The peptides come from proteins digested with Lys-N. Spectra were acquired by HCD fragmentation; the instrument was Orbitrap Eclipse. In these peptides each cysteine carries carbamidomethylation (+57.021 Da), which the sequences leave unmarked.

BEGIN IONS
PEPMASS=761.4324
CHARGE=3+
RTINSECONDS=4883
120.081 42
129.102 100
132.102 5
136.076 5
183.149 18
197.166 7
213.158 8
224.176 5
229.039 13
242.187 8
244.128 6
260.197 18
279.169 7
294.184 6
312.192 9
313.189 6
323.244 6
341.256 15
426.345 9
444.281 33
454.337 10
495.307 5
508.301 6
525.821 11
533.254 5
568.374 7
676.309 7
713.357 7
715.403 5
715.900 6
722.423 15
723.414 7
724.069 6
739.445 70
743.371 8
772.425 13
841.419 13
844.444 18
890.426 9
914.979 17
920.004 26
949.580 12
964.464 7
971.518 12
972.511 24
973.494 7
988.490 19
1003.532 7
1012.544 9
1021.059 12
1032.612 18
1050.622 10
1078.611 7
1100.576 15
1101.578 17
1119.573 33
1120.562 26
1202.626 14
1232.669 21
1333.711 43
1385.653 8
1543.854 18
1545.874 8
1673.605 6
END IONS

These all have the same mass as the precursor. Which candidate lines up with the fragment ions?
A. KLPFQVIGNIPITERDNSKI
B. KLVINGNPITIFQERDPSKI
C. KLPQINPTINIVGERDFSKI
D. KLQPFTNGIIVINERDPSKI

Answer B: KLVINGNPITIFQERDPSKI.

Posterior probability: 99%
Fragment assignments: F immonium = 120.081, y1 = 132.102, internal LV = 213.158, b2-H2O = 224.176, b2 = 242.187, y2 = 260.197, internal PIT = 312.192, internal PSK = 313.189, b3-H2O = 323.244, b3 = 341.256, a4 = 426.345, y4 = 444.281, b4 = 454.337, b10 2+ = 525.821, b5 = 568.374, y6 = 715.403, b7-NH3 = 722.423, b7 = 739.445, y13 2+ = 772.425, y7 = 844.444, y16 2+ = 914.979, b16 2+ = 920.004, b9 = 949.580, y17 2+ = 971.518, y8 = 972.511, b18-NH3 2+ = 1003.532, y18-NH3 2+ = 1012.544, y18 2+ = 1021.059, b10-H2O = 1032.612, b10 = 1050.622, y9-H2O = 1101.578, y9 = 1119.573, y10 = 1232.669, y11 = 1333.711, y13 = 1543.854